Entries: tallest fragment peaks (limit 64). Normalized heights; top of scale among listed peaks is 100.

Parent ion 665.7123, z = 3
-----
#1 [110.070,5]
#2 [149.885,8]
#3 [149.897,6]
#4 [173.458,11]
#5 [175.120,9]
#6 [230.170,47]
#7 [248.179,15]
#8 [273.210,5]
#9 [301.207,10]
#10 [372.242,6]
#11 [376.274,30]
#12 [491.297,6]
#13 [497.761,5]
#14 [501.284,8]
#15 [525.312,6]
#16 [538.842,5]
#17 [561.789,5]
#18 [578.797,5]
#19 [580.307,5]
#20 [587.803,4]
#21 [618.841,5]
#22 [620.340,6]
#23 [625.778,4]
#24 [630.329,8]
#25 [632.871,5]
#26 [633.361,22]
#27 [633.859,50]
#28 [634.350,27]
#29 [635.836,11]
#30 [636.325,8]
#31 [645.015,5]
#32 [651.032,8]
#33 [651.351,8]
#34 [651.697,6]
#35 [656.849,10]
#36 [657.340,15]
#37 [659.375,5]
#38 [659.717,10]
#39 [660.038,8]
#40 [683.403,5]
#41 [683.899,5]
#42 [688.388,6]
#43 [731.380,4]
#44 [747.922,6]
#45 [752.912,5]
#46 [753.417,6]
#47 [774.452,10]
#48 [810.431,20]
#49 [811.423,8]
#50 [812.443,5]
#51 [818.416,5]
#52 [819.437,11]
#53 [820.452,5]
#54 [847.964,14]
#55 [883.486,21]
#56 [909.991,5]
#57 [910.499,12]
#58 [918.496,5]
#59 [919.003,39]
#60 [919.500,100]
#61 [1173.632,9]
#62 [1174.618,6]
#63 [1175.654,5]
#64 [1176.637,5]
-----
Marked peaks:
ion	m/z
intact tag	230.170
y1	376.274
b11++	810.431
y11++	847.964
precursor-H2O+++	659.717
b1	301.207
b3	501.284
b4	630.329
precursor-NH3+++	660.038
y9++	747.922
y3	620.340
y2	491.297
b2	372.242
b10++ iso1	753.417
b9++	688.388
y10++	812.443
y7++	632.871
a1	273.210
b10++	752.912
y8++ iso1	683.899
y5++	538.842
y8++	683.403
b5	731.380
ID: [TMT6plex]-AAEETTSVK[TMT6plex]EDK[TMT6plex] (near certain, 99%)
Modifications: a TMT 6/10/11-plex tag on the N-terminus, a TMT 6/10/11-plex tag on K9 and a TMT 6/10/11-plex tag on K12 | Formula: C77[13C]12H150N17[15N]3O30 | Calculated monoisotopic mass: 1994.1140 Da | Precursor mass error: +0.5 ppm | Intensity explained: 31% | Bonds covered: 9 of 11 | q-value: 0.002 | Neutral mass: 1994.115 Da | Specificity: one end was not made by the enzyme | Stretches of unproven order: T6-S7, V8-K9

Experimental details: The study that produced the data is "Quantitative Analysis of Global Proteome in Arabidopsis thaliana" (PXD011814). Species: Arabidopsis thaliana. Sample conditions: material: seedling. Proteins were cut into peptides with trypsin. MS2 spectra: HCD, acquired on Q Exactive.